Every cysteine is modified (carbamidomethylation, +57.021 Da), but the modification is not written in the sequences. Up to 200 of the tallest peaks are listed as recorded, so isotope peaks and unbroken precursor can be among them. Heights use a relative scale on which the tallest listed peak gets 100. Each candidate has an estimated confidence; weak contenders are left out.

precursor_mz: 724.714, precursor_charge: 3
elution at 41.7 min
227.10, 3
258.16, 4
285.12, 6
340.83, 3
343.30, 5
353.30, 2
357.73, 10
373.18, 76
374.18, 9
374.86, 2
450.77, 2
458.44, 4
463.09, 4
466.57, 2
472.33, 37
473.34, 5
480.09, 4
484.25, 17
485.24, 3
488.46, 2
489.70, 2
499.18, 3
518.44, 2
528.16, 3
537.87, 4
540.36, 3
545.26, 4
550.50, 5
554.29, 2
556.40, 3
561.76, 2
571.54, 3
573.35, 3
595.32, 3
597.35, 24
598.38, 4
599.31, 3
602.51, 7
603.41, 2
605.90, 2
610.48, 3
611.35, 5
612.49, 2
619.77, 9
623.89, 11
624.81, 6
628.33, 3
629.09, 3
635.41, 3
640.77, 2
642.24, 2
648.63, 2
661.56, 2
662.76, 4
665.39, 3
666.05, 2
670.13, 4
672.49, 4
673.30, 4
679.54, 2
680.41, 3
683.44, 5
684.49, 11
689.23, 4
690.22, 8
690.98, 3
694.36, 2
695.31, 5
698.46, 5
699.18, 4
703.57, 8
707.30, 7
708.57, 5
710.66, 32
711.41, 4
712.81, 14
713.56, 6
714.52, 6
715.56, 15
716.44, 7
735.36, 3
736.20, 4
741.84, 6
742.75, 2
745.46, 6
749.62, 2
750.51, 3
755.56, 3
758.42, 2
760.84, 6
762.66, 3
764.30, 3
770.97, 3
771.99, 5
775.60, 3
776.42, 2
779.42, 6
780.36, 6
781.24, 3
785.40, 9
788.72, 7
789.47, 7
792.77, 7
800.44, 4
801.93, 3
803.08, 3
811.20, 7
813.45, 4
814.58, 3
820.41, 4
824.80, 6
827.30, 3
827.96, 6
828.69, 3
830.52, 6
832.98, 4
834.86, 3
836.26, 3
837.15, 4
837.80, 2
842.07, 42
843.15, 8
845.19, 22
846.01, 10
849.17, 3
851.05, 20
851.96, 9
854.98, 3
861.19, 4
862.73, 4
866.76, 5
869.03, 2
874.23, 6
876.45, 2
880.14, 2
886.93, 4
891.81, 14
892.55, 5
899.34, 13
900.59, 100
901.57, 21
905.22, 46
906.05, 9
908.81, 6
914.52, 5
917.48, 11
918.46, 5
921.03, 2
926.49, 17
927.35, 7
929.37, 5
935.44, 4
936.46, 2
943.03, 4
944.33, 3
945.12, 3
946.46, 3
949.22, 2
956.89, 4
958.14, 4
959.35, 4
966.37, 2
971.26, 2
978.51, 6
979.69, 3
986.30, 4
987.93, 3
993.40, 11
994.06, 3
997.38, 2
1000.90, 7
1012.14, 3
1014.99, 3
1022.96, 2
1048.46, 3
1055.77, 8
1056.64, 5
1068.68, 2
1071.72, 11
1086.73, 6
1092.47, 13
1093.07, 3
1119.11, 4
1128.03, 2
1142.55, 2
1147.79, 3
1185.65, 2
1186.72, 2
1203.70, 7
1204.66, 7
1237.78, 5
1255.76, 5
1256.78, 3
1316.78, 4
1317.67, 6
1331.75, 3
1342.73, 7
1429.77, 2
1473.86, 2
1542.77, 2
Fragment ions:
* 373.18 = y_3
* 472.33 = y_4
* 715.56 = y_7
* 830.52 = y_8
* 917.48 = y_9
* 623.89 = y_12^2
* 845.19 = y_16^2
* 484.25 = b_5
* 597.35 = b_6
* 926.49 = b_9
* 1142.55 = b_11
* 1255.76 = b_12
* 1342.73 = b_13
* 851.05 = b_17^2
* 900.59 = b_18^2
* 842.07 = b_17-18^2
* 684.49 = a_7
* 785.40 = a_8
* 374.18 = y_3 isotope
* 473.34 = y_4 isotope
* 485.24 = b_5 isotope
* 598.38 = b_6 isotope
* 716.44 = y_7 isotope
* 918.46 = y_9 isotope
* 927.35 = b_9 isotope
* 1256.78 = b_12 isotope
Proposed sequence: GAELLIDTLESLSDGSVVPEK 99%
Backbone bonds with an ion: 9 of 20
Protein's organism: Eubacterium limosum
Neutral mass: 2171.120 Da
Order not shown by the fragments: G1-L5, D7-L9, E10-S11, G15-V17, P19-K21

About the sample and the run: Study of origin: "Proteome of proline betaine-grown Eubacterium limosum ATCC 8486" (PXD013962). Sample origin: Eubacterium limosum. Recorded for this sample: strain: ATCC 8486; material: cells; medium: defined medium with 50 mM proline betaine; treatment: growth substrate proline betaine. Proteolysis: trypsin. The data come from Orbitrap Fusion. Fragment tolerance: 0.5 m/z.